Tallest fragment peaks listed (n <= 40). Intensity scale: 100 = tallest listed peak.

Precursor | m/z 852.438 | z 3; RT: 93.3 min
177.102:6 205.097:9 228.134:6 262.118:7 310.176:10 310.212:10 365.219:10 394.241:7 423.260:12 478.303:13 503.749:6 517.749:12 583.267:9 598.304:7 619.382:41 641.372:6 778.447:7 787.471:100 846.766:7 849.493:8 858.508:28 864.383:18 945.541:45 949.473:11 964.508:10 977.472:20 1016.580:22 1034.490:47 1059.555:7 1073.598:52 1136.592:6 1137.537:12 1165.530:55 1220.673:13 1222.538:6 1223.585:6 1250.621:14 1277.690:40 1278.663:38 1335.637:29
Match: GREETSGFIGMIGFGASAPAPVLYK
Conf.: 0.99
Other possibilities: none found
PTMs: none
Molecular formula: C116H179N29O34S
Calculated monoisotopic mass: 2554.2890 Da
Matched intensity: 83%
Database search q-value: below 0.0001
Source protein: Transketolase (Pden_1275, A1B1I6)
Protein positions: 630-654
Stretches of unproven order: G1-F8, P19-A20, P21-V22, Y24-K25
Annotated peaks: 177.102 int GF-28, 205.097 int GF, 262.118 int GFG, 310.176 y2, 310.212 int PVL, 365.219 int PAPV, 394.241 y7^2+, 423.260 y3, 478.303 int PAPVL, 517.749 b10^2+, 583.267 b11^2+, 619.382 y5, 787.471 y7, 846.766 precursor-17^3+, 858.508 y8, 864.383 b8, 945.541 y9, 949.473 a9, 977.472 b9, 1016.580 y10, 1034.490 b10, 1073.598 y11, 1137.537 a11, 1165.530 b11, 1220.673 y12, 1277.690 y13, 1335.637 b13

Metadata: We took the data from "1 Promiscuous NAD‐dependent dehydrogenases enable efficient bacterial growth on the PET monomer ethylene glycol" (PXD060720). Taxon: Paracoccus denitrificans SD1. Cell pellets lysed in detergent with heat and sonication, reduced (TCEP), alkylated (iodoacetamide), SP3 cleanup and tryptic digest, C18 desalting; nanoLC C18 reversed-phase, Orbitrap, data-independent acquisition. Peptides were produced with trypsin as the protease. Measured on Orbitrap Exploris 480 (HCD).